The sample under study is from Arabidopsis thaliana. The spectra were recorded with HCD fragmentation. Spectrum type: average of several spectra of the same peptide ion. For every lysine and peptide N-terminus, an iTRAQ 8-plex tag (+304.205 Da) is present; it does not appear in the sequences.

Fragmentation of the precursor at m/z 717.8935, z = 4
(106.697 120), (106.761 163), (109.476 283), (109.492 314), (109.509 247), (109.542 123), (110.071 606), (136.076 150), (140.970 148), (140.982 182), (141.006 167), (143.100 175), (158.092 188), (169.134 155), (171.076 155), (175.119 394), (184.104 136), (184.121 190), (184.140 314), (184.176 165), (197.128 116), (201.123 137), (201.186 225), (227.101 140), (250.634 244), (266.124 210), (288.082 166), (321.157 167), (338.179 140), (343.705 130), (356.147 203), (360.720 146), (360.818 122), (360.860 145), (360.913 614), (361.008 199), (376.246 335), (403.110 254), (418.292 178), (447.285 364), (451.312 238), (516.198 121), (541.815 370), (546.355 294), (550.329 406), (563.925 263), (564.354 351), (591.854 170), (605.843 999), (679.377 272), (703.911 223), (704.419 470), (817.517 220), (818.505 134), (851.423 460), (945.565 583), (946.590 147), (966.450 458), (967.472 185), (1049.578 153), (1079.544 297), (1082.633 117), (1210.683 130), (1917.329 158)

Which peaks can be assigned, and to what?
175.119 [y1], 338.179 [y2], 564.354 [y4], 679.377 [y5], 851.423 [y7], 966.450 [y8], 1079.544 [y9], 376.246 [b1], 447.285 [b2], 546.355 [b3], 704.419 [b5], 817.517 [b6], 945.565 [b7], 1082.633 [b8], 541.815 [b8^2], 1210.683 [b9], 605.843 [b9^2], 703.911 [b11^2], 158.092 [y1-NH3], 321.157 [y2-NH3], 169.134 [internal PV-CO], 197.128 [internal PV], 266.124 [internal QH], 288.082 [internal DGD], 403.110 [internal DGDD], 110.071 [imm. H], 136.076 [imm. Y]

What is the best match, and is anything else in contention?
AAVSALQHQPVVNAVIDGDDIIYR
Posterior probability: 0.99
Lower-ranked matches: none

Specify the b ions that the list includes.
b1, b2, b3, b5, b6, b7, b8, b9 and b11.

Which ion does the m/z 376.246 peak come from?
It is b1 at m/z 376.246: the first residue (A), charge 1+.